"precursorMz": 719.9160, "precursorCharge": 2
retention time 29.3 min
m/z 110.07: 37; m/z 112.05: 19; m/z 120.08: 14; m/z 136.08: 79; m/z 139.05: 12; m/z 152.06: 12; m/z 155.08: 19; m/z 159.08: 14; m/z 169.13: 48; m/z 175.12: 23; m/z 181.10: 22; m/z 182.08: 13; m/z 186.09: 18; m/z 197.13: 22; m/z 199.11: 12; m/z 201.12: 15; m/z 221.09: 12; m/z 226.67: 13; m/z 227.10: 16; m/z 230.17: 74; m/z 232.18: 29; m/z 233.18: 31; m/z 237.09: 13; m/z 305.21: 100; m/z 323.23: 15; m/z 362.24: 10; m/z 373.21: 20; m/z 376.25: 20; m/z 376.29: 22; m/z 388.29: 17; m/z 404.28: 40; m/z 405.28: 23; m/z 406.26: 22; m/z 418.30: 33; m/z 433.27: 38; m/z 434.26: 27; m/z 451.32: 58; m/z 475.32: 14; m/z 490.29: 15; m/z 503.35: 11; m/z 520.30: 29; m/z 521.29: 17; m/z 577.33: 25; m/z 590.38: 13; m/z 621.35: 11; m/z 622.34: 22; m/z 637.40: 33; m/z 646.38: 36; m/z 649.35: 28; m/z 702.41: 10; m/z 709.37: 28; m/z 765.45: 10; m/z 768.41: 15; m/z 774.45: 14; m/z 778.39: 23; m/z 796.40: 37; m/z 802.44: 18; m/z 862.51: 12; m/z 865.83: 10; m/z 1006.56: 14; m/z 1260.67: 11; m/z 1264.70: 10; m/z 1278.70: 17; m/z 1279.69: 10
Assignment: [TMTpro]-QSGPQWK[TMTpro] (near certain)
Modifications: a TMTpro tag on the N-terminus and a TMTpro tag on K7 | Molecular formula: C53[13C]14H105N13[15N]4O17 | Theoretical neutral mass: 1437.8225 Da | Error: -3.5 ppm | Backbone bonds with an ion: 6 of 6 | Protein match: YLP motif-containing protein 1 (YLPM1, P49750) | Location: 832-838 | Measured neutral mass: 1437.817 Da | Order not shown by the fragments: none
Assigned peaks: 451.32 is y1; 637.40 is y2; 765.45 is y3; 862.51 is y4; 1006.56 is y6; 433.27 is b1; 520.30 is b2; 577.33 is b3; 802.44 is b5; 405.28 is a1; 774.45 is a5; 305.21 is cleaved tag

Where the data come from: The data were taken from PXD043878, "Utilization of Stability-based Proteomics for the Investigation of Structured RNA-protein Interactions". The material is from Homo sapiens. Recorded for this sample: strain: LNCaP; material: nuclear lysate. The peptides come from proteins digested with trypsin. Acquired on Orbitrap Exploris 480 with HCD.